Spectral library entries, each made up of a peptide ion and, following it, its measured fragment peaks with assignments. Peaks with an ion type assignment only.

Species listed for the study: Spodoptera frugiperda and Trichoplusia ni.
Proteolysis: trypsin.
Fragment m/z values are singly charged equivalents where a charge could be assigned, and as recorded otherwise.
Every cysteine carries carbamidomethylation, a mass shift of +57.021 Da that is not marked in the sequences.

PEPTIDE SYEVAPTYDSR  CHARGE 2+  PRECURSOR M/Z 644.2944
223.108 (I=83) <a(2)>
251.104 (I=61) <b(2)>
262.151 (I=14) <y(2)>
738.342 (I=100) <y(6)>
809.379 (I=57) <y(7)>
908.449 (I=39) <y(8)>
1037.482 (I=43) <y(9)>
Conf.: 99%

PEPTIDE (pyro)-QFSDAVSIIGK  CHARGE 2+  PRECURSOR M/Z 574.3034
120.081 (I=26) <F immonium>
129.102 (I=26) <y(1)-H2O>
204.134 (I=69) <y(2)>
231.114 (I=46) <a(2)>
259.110 (I=27) <b(2)>
317.219 (I=80) <y(3)>
443.157 (I=24) <b(4)-H2O>
461.166 (I=74) <b(4)>
517.334 (I=100) <y(5)>
532.210 (I=69) <b(5)>
616.404 (I=45) <y(6)>
687.438 (I=38) <y(7)>
Conf.: 99%

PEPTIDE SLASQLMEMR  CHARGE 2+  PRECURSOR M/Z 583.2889
173.128 (I=100) <a(2)>
175.119 (I=14) <y(1)>
201.124 (I=39) <b(2)>
435.204 (I=14) <y(3)>
566.243 (I=17) <y(4)>
679.330 (I=34) <y(5)>
807.393 (I=12) <y(6)>
894.420 (I=42) <y(7)>
965.456 (I=99) <y(8)>
Conf.: 85%
Could also be: SLASQIMEMR 10%